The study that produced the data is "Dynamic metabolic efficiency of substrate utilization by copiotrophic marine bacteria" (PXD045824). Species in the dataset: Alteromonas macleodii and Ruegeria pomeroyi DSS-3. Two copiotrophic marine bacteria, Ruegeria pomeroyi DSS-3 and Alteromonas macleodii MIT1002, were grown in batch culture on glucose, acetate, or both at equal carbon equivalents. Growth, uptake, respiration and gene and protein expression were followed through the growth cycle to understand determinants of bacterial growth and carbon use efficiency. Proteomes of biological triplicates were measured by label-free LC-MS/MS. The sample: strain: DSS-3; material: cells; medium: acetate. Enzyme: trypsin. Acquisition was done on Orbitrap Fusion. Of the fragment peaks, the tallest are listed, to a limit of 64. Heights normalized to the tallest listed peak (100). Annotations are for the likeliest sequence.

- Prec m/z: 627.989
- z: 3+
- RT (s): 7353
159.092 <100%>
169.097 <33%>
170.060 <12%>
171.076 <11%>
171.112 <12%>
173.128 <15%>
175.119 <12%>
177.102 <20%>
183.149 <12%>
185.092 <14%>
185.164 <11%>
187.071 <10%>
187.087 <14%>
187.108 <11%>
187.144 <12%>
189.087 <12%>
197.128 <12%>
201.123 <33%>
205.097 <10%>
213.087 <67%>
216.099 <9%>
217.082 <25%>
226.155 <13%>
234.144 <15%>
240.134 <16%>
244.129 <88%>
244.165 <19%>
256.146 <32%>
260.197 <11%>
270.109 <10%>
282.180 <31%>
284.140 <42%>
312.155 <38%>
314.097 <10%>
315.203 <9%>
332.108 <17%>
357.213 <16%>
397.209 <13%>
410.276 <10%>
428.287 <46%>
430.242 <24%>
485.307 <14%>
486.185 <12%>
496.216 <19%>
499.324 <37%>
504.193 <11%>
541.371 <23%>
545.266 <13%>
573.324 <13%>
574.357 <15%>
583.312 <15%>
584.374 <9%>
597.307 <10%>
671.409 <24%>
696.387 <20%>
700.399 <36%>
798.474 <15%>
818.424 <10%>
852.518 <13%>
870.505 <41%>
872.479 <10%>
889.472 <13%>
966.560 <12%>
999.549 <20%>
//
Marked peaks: 159.092 is imm W, 244.129 is y2+, 428.287 is internal LSVK, 312.155 is internal PDV, 217.082 is b2+, 671.409 is y6+, 496.216 is internal PWPD, 332.108 is b3+, 357.213 is y3+, 485.307 is y4+, 189.087 is a2+, 486.185 is b5-H2O+, 504.193 is b5+, 314.097 is b3-H2O+, 584.374 is y5+, 315.203 is internal SVK
Peptide call: TDDTAPWPDVLSVKLPQ
Confidence: secure, 99%
Next best: none
Monoisotopic mass: 1880.9520 Da
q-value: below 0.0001
Observed mass: 1880.945 Da
Order not fixed by the main ion series: T1-D2, T4-A5, P6-L11, P16-Q17
Probably mixed in: LSVDPALWEGLSNPAALK [z=3] - 201.123 is b2+, 260.197 is y2+, 499.324 is y5+, 583.312 is b6+, 700.399 is y7+, 870.505 is y9+, 999.549 is y10+